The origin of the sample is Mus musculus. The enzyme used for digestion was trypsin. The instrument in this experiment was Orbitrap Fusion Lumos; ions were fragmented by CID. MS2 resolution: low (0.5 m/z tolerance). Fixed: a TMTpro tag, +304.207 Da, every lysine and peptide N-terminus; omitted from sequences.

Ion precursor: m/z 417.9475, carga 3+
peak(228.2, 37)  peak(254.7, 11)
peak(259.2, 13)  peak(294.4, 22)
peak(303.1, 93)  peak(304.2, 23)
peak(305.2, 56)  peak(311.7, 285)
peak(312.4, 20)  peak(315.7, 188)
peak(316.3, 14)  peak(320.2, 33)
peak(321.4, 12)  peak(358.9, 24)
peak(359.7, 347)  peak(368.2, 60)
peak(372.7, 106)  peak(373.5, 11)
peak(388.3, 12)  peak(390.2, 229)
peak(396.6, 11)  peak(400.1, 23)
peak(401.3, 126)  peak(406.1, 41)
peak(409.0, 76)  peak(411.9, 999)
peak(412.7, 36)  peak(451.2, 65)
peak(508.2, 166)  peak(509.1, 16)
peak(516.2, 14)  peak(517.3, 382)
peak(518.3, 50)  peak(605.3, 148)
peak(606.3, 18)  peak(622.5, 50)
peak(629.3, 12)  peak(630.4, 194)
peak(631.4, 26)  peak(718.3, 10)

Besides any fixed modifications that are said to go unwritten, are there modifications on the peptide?
Nope.

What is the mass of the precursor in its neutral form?
Mass (neutral) 1250.821 Da, computed as (m/z − 1.00728) × 3.

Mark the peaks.
451.2 → y_1 +K
508.2 → y_2 +G
311.7 → y_3^2 +L
368.2 → y_5^2 +GG
517.3 → b_2 +VL
372.7 → b_5^2 +GGL
401.3 → b_6^2 +G
411.9 → prec-18^3
509.1 → y_2 isotope
518.3 → b_2 isotope

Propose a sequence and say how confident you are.
VLGGLGK, 90%